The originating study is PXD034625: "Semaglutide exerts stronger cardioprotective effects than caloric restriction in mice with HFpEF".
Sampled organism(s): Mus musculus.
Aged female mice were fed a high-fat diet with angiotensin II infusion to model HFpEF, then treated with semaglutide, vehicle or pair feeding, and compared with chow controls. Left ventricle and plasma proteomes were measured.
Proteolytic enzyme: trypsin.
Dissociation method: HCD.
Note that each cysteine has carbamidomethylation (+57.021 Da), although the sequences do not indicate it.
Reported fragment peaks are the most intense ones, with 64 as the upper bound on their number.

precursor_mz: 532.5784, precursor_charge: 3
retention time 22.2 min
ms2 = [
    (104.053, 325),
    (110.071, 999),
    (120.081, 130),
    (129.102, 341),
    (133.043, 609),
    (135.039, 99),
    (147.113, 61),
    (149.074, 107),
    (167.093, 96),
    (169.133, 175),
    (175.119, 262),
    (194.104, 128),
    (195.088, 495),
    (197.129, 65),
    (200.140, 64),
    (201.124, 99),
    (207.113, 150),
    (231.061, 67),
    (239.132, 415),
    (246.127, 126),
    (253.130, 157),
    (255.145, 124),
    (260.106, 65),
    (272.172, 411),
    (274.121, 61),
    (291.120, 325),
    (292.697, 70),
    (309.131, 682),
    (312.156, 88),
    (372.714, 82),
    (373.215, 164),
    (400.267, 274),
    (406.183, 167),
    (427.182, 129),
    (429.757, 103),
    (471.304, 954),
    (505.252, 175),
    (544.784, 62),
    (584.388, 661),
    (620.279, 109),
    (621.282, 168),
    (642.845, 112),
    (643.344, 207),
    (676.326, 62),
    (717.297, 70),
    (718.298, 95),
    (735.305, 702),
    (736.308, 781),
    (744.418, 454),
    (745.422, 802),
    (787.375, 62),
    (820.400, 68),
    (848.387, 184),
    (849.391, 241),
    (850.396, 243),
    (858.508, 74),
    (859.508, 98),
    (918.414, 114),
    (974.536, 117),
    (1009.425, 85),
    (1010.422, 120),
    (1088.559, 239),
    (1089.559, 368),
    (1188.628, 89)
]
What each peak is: y1 +K (147.113) | y6 (787.375) | b2 +MQ (260.106) | y1-H2O (129.102) | imm. M (104.053) | imm. H (110.071) | imm. F (120.081)
Best match: MQSFSEVELHNM[Oxidation]K
Estimated confidence: probable, 90%
Elemental formula: C67H106N18O23S2
Matched intensity: 13%
Source protein: Dystroglycan 1 (Dag1, Q62165)
Location: 212-224
Protein's organism: Mus musculus
Neutral mass: 1594.713 Da
Residues whose order the peaks leave open: M1-Q2, S3-V7, E8-M12